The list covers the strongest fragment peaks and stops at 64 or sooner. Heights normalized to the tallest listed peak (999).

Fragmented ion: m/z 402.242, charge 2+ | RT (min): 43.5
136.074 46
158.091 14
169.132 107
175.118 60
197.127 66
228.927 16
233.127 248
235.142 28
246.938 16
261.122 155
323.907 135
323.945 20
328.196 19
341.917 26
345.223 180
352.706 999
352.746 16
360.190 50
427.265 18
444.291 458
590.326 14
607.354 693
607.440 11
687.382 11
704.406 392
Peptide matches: {"VPYVGLR": "99%"}
Formula: C38H62N10O9
Theoretical neutral mass: 802.4701 Da
Backbone bonds with an ion: 5 of 6
Precursor neutral mass: 802.469 Da
Assignments:
- y1 +R, 175.118
- y3 +GL, 345.223
- y4 +V, 444.291
- y5 +Y, 607.354
- y6 +P, 704.406
- y6++, 352.706
- b2 +VP, 197.127
- b3 +Y, 360.190
- y1-NH3, 158.091
- y3-NH3, 328.196
- y4-NH3, 427.265
- y5-NH3, 590.326
- y6-NH3, 687.382
- a2, 169.132
- int. PY-CO, 233.127
- int. PY, 261.122
- Y immonium, 136.074

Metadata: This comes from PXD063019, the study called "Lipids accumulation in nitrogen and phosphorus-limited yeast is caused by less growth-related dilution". The study covers Yarrowia lipolytica and Rhodotorula toruloides. Protein cleavage by trypsin. Fragment ions were generated by HCD.